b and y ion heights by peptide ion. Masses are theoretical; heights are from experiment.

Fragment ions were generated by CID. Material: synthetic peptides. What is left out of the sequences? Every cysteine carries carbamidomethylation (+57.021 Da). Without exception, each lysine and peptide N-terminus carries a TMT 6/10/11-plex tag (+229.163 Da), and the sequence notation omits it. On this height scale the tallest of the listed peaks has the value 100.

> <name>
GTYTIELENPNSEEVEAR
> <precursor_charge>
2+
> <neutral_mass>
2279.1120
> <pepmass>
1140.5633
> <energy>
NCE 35
mass: 375.199, rel_int: 2, label: y3
mass: 388.239, rel_int: 10, label: b2
mass: 474.267, rel_int: 9, label: y4
mass: 551.303, rel_int: 20, label: b3
mass: 603.310, rel_int: 15, label: y5
mass: 637.286, rel_int: 1, label: y11++
mass: 652.350, rel_int: 46, label: b4
mass: 693.828, rel_int: 3, label: y12++
mass: 732.352, rel_int: 4, label: y6
mass: 765.434, rel_int: 36, label: b5
mass: 819.384, rel_int: 10, label: y7
mass: 894.477, rel_int: 100, label: b6
mass: 933.427, rel_int: 8, label: y8
mass: 1007.561, rel_int: 57, label: b7
mass: 1030.480, rel_int: 83, label: y9
mass: 1144.523, rel_int: 8, label: y10
mass: 1250.647, rel_int: 60, label: b9
mass: 1273.566, rel_int: 38, label: y11
mass: 1347.699, rel_int: 3, label: b10
mass: 1386.650, rel_int: 46, label: y12
mass: 1461.742, rel_int: 5, label: b11
mass: 1515.692, rel_int: 39, label: y13
mass: 1548.774, rel_int: 2, label: b12
mass: 1628.776, rel_int: 18, label: y14
mass: 1677.817, rel_int: 8, label: b13
mass: 1729.824, rel_int: 14, label: y15
mass: 1806.859, rel_int: 7, label: b14
mass: 1892.887, rel_int: 7, label: y16
mass: 1905.928, rel_int: 3, label: b15
mass: 1993.935, rel_int: 3, label: y17
//

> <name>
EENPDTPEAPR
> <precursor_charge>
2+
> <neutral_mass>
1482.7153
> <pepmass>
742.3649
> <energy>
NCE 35
mass: 272.172, rel_int: 2, label: y2
mass: 343.209, rel_int: 16, label: y3
mass: 359.213, rel_int: 20, label: b1
mass: 393.193, rel_int: 2, label: y7++
mass: 472.251, rel_int: 2, label: y4
mass: 488.255, rel_int: 44, label: b2
mass: 563.262, rel_int: 2, label: y10++
mass: 569.304, rel_int: 12, label: y5
mass: 602.298, rel_int: 17, label: b3
mass: 670.352, rel_int: 92, label: y6
mass: 699.351, rel_int: 19, label: b4
mass: 814.378, rel_int: 100, label: b5
mass: 882.432, rel_int: 12, label: y8
mass: 915.426, rel_int: 14, label: b6
mass: 996.474, rel_int: 31, label: y9
mass: 1125.517, rel_int: 12, label: y10
mass: 1141.521, rel_int: 14, label: b8
mass: 1212.558, rel_int: 6, label: b9
mass: 1309.611, rel_int: 5, label: b10
//

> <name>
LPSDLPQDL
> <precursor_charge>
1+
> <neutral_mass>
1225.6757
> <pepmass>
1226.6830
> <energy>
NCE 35
mass: 343.254, rel_int: 2, label: b1
mass: 472.240, rel_int: 17, label: y4
mass: 527.339, rel_int: 3, label: b3
mass: 585.324, rel_int: 2, label: y5
mass: 642.366, rel_int: 100, label: b4
mass: 755.450, rel_int: 59, label: b5
mass: 852.503, rel_int: 2, label: b6
mass: 884.436, rel_int: 40, label: y8
mass: 980.561, rel_int: 7, label: b7
mass: 1095.588, rel_int: 91, label: b8
//

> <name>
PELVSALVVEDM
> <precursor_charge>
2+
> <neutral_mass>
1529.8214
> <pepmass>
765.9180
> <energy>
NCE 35
mass: 265.085, rel_int: 5, label: y2
mass: 394.128, rel_int: 11, label: y3
mass: 456.266, rel_int: 6, label: b2
mass: 493.196, rel_int: 37, label: y4
mass: 569.350, rel_int: 91, label: b3
mass: 592.265, rel_int: 19, label: y5
mass: 668.418, rel_int: 59, label: b4
mass: 705.349, rel_int: 15, label: y6
mass: 755.450, rel_int: 5, label: b5
mass: 776.386, rel_int: 1, label: y7
mass: 826.487, rel_int: 16, label: b6
mass: 863.418, rel_int: 41, label: y8
mass: 939.571, rel_int: 45, label: b7
mass: 962.486, rel_int: 3, label: y9
mass: 1038.640, rel_int: 100, label: b8
mass: 1075.570, rel_int: 4, label: y10
mass: 1137.708, rel_int: 36, label: b9
mass: 1266.751, rel_int: 4, label: b10
mass: 1381.778, rel_int: 1, label: b11
//

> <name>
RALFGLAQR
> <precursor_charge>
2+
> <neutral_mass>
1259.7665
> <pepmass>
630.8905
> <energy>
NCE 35
mass: 244.153, rel_int: 1, label: y4++
mass: 272.664, rel_int: 2, label: y5++
mass: 303.178, rel_int: 5, label: y2
mass: 346.198, rel_int: 2, label: y6++
mass: 359.234, rel_int: 6, label: b4++
mass: 374.215, rel_int: 5, label: y3
mass: 386.271, rel_int: 33, label: b1
mass: 387.745, rel_int: 8, label: b5++
mass: 402.740, rel_int: 2, label: y7++
mass: 438.259, rel_int: 2, label: y8++
mass: 444.287, rel_int: 25, label: b6++
mass: 457.308, rel_int: 9, label: b2
mass: 479.805, rel_int: 15, label: b7++
mass: 487.299, rel_int: 3, label: y4
mass: 543.835, rel_int: 70, label: b8++
mass: 544.320, rel_int: 51, label: y5
mass: 570.393, rel_int: 16, label: b3
mass: 691.389, rel_int: 15, label: y6
mass: 717.461, rel_int: 12, label: b4
mass: 774.482, rel_int: 8, label: b5
mass: 804.473, rel_int: 21, label: y7
mass: 875.510, rel_int: 95, label: y8
mass: 887.566, rel_int: 19, label: b6
mass: 958.604, rel_int: 28, label: b7
mass: 1086.662, rel_int: 100, label: b8
//